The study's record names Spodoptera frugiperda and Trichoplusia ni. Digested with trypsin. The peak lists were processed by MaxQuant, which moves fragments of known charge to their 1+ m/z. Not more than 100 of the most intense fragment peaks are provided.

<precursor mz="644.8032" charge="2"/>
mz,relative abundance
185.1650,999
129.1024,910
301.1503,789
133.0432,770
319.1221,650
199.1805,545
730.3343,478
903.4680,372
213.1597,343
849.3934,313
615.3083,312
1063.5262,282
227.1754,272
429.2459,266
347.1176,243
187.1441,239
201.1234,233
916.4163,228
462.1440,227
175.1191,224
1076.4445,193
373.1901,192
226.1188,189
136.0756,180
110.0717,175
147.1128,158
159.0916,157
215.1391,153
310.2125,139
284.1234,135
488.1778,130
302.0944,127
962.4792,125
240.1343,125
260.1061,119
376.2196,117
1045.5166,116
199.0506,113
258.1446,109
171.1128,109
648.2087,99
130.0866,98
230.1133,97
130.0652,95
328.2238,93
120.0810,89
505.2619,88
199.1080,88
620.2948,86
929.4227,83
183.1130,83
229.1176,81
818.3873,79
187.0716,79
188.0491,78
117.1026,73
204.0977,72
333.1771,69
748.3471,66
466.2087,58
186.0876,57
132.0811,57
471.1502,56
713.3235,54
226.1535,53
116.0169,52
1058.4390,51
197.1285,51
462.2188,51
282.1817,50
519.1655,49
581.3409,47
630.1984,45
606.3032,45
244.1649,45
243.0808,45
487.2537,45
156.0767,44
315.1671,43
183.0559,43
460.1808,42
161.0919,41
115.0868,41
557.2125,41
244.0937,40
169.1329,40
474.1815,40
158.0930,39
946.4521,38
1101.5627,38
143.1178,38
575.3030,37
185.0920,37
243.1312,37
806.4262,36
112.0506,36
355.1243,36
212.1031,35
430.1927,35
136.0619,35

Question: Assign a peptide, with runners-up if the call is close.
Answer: IVC[Carbamidomethyl]WDGEKPQG, probability 0.99

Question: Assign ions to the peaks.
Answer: 204.0977 y2, 301.1503 y3, 429.2459 y4, 615.3083 y6, 730.3343 y7, 916.4163 y8, 1076.4445 y9, 213.1597 b2, 373.1901 b3, 186.0876 y2-H2O, 187.0716 y2-NH3, 284.1234 y3-NH3, 1058.4390 y9-H2O, 185.1650 a2, 315.1671 int. GEK, 430.1927 int. DGEK, 462.1440 int. C[Carbamidomethyl]WD, 488.1778 int. WDGE, 519.1655 int. C[Carbamidomethyl]WDG, 133.0432 imm(C(cam)), 159.0916 imm(W)